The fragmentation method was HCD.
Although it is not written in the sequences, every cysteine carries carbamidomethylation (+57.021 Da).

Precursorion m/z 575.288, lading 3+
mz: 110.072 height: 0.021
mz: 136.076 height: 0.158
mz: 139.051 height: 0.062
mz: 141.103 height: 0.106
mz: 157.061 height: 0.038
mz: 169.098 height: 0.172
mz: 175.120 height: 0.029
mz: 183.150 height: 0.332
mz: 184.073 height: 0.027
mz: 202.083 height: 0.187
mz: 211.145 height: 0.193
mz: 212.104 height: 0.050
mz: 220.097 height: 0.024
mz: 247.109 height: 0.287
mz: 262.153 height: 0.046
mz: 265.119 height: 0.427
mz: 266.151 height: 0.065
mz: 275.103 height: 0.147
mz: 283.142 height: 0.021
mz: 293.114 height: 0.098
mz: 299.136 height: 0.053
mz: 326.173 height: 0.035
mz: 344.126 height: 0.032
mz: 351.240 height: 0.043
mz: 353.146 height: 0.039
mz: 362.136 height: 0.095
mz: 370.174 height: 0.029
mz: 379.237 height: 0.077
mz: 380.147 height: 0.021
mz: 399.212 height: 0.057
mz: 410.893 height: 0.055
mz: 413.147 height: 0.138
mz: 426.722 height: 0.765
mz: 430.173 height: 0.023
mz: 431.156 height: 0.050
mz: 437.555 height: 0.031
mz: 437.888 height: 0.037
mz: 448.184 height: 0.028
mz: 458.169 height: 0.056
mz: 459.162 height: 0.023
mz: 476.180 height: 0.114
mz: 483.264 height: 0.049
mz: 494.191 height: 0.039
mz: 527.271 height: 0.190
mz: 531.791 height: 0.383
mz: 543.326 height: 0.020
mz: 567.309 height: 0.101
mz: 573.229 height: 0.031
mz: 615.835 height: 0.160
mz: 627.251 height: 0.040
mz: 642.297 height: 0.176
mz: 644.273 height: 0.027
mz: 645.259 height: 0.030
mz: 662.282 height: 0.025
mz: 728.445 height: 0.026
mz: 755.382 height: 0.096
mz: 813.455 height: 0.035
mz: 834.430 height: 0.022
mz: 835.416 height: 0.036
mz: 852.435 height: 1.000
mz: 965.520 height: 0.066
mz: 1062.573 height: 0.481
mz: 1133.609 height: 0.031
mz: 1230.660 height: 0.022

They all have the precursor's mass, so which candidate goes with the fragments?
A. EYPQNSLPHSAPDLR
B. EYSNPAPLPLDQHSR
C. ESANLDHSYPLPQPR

Answer B: EYSNPAPLPLDQHSR. The counts of b and y ions that match are 2 for A, 20 for B and 1 for C.

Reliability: 99%
Interpreted peaks: immonium H (110.072) | immonium Y (136.076) | int PA-28 (141.103) | int PA (169.098) | y1 (175.120) | int PL-28 (183.150) | int SN-18 (184.073) | int SN (202.083) | int PL (211.145) | int NP (212.104) | y2 (262.153) | a2 (265.119) | int PAP (266.151) | b2-18 (275.103) | int NPA (283.142) | b2 (293.114) | int SNP (299.136) | int PLD (326.173) | b3-18 (362.136) | int SNPA (370.174) | int PAPL (379.237) | b3 (380.147) | y3 (399.212) | y7^2+ (426.722) | b4-18 (476.180) | y8^2+ (483.264) | b4 (494.191) | y4 (527.271) | y9^2+ (531.791) | y10^2+ (567.309) | b5-18 (573.229) | y11^2+ (615.835) | y5 (642.297) | b6-18 (644.273) | b6-17 (645.259) | b6 (662.282) | y6 (755.382) | y7-18 (834.430) | y7-17 (835.416) | y7 (852.435) | y8 (965.520) | y9 (1062.573) | y10 (1133.609) | y11 (1230.660)